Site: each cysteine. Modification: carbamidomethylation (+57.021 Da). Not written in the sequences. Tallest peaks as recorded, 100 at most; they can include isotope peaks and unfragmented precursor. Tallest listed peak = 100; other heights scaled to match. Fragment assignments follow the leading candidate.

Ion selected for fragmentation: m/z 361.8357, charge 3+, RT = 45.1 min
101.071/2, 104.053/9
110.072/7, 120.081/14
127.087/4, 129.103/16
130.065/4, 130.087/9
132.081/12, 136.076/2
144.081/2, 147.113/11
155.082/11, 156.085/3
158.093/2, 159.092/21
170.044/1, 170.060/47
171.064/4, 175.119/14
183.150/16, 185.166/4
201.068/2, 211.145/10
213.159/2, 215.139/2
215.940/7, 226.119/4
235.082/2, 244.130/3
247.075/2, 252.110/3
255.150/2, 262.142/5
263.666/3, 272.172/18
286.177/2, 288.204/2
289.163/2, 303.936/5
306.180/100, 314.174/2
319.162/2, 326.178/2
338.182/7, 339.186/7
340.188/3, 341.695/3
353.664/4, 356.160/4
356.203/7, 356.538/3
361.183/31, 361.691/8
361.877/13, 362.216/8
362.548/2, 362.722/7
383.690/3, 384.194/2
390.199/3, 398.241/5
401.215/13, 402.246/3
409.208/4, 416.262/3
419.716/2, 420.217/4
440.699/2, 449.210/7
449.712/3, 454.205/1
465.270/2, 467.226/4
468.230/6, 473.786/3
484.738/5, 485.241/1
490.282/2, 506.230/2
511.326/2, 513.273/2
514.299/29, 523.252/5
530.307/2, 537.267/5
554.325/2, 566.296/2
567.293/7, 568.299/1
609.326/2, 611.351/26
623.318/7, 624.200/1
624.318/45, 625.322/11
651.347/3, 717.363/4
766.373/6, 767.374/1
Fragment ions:
147.113 → y1
262.142 → y2
409.208 → y3
523.252 → y4
651.347 → y5
326.178 → y5(2+)
766.373 → y6
383.690 → y6(2+)
449.210 → y7(2+)
129.103 → y1-H2O
130.087 → y1-NH3
244.130 → y2-H2O
506.230 → y4-NH3
440.699 → y7-NH3(2+)
356.160 → p-NH3(3+)
104.053 → imm(M)
120.081 → imm(F)
159.092 → imm(W)
384.194 → y6(2+) M+1
449.712 → y7(2+) M+1
767.374 → y6 M+1
Top hit: WMDKNFDK
Certainty: 0.99
Elemental formula: C49H70N12O14S | Share of listed intensity explained: 18% | Bond coverage: 7 of 7 | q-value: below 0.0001 | From protein: Endoplasmic reticulum aminopeptidase 1 (Erap1, Q9EQH2) | Location: 910-917 | Observed mass: 1082.485 Da | Residues the ladder does not order: none

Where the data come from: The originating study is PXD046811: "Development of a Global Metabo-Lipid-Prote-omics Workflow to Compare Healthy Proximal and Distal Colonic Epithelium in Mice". Sample origin: Mus musculus. Sample conditions: genotype: wild type; health: healthy. The peptides come from proteins digested with trypsin. The instrument in this experiment was Q Exactive HF-X; ions were fragmented by HCD.